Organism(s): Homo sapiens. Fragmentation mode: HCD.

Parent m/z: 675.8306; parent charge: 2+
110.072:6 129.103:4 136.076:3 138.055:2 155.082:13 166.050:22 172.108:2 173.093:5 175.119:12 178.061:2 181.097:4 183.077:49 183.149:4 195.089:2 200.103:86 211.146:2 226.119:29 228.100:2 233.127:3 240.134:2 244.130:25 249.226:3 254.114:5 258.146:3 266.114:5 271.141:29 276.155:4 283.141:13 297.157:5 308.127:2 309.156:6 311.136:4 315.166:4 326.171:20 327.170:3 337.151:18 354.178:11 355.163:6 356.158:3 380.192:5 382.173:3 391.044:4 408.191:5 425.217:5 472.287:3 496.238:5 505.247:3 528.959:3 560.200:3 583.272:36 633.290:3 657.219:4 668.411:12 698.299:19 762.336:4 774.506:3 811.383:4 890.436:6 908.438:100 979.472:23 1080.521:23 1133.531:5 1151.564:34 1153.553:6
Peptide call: AQATAPLDSGYEK
Confidence: confident
Runners-up: none
Theoretical neutral mass: 1349.6463 Da
Precursor error: +0.2 ppm
From protein: Interleukin-27 receptor subunit alpha (IL27RA, Q6UWB1)
Protein's organism: Homo sapiens
Neutral mass: 1349.647 Da
Ion assignments:
110.072 6 ?
129.103 4 y1-H2O
136.076 3 imm Y
138.055 2 ?
155.082 13 internal AT-H2O
166.050 22 ?
172.108 2 a2
173.093 5 internal AT
175.119 12 ?
178.061 2 ?
181.097 4 ?
183.077 49 b2-NH3
183.149 4 internal PL-CO
195.089 2 ?
200.103 86 b2
211.146 2 internal PL
226.119 29 internal ATA-H2O
228.100 2 ?
233.127 3 ?
240.134 2 ?
244.130 25 internal ATA
249.226 3 ?
254.114 5 b3-NH3
258.146 3 y2-H2O
266.114 5 ?
271.141 29 b3
276.155 4 y2
283.141 13 ?
297.157 5 ?
308.127 2 internal SGY
309.156 6 ?
311.136 4 ?
315.166 4 ?
326.171 20 internal PLD
327.170 3 ?
337.151 18 ?
354.178 11 b4-H2O
355.163 6 b4-NH3
356.158 3 ?
380.192 5 ?
382.173 3 ?
391.044 4 ?
408.191 5 ?
425.217 5 b5-H2O
472.287 3 ?
496.238 5 y4
505.247 3 ?
528.959 3 ?
560.200 3 ?
583.272 36 y5
633.290 3 internal PLDSGY
657.219 4 ?
668.411 12 ?
698.299 19 y6
762.336 4 ?
774.506 3 ?
811.383 4 y7
890.436 6 ?
908.438 100 y8
979.472 23 y9
1080.521 23 y10
1133.531 5 ?
1151.564 34 y11
1153.553 6 ?